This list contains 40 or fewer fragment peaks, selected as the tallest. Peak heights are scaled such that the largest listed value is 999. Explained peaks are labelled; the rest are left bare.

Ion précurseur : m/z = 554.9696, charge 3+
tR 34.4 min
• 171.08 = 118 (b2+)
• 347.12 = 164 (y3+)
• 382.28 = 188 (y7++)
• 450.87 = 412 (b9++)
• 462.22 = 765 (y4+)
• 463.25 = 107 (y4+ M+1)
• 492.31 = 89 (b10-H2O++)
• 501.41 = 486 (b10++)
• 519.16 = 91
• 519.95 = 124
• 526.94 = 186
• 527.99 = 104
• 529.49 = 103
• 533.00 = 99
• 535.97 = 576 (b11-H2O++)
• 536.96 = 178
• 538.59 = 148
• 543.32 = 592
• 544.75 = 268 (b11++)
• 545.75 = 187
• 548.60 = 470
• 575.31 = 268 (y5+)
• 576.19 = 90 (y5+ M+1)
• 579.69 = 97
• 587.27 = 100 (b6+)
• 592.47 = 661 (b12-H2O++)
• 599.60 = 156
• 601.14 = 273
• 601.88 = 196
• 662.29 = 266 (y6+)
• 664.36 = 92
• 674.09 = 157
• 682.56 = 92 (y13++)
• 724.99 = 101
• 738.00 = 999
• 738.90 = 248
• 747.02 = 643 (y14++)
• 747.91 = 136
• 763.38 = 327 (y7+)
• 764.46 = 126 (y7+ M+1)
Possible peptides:
#1 AVESSISLLTSLDTAR (confidence 99%)
PTMs: none
Calculated monoisotopic mass: 1661.8836 Da
Precursor mass error: +2.0 ppm
Matched intensity: 55%
Bond coverage: 8 of 15
Protein's organism: Eubacterium limosum

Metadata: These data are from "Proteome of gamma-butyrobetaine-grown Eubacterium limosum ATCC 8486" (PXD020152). Material from Eubacterium limosum was analysed. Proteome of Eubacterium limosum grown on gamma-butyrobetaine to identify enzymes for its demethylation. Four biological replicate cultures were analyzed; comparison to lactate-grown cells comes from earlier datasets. Sample conditions: strain: ATCC 8486; genome: CP019962.1; material: cells; treatment: gamma-butyrobetaine as growth substrate; dose: 50 mM; medium: defined anaerobic low salt medium. The protein sample was treated with trypsin for digestion. Analysis was carried out on Orbitrap Fusion. The fragment scans are low resolution (about ±0.5 m/z).